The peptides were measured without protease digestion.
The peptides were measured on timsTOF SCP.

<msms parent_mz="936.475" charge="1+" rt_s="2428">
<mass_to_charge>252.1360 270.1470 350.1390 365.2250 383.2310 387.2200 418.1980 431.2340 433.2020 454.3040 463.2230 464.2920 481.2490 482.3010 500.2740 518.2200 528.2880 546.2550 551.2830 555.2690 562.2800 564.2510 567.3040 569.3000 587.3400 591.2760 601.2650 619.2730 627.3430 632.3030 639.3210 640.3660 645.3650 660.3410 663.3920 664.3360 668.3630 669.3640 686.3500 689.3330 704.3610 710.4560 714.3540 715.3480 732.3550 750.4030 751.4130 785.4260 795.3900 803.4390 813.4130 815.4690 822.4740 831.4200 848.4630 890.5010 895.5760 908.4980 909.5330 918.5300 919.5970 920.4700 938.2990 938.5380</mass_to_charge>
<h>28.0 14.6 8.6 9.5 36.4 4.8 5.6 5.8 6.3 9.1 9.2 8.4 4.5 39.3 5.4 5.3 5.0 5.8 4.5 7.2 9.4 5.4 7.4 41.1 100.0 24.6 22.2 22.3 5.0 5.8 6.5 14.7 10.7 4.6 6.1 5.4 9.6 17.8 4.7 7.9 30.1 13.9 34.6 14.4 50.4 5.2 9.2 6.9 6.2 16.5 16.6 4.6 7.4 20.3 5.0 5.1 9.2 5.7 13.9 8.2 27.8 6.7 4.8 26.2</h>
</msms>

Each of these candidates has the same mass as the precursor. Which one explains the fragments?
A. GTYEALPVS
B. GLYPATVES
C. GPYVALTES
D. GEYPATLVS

D (GEYPATLVS).

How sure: confident
Labelled peaks: {"int(PAT-H2O)": 252.1360, "int(PAT)": 270.1470, "b3": 350.1390, "int(PATL)": 383.2310, "int(YPAT)": 433.2020, "int(PATLV)": 482.3010, "b5": 518.2200, "y6": 587.3400, "a6": 591.2760, "b6-H2O": 601.2650, "b6": 619.2730, "a7": 704.3610, "b7": 732.3550, "y7": 750.4030, "a8": 803.4390, "b8-H2O": 813.4130, "b8": 831.4200}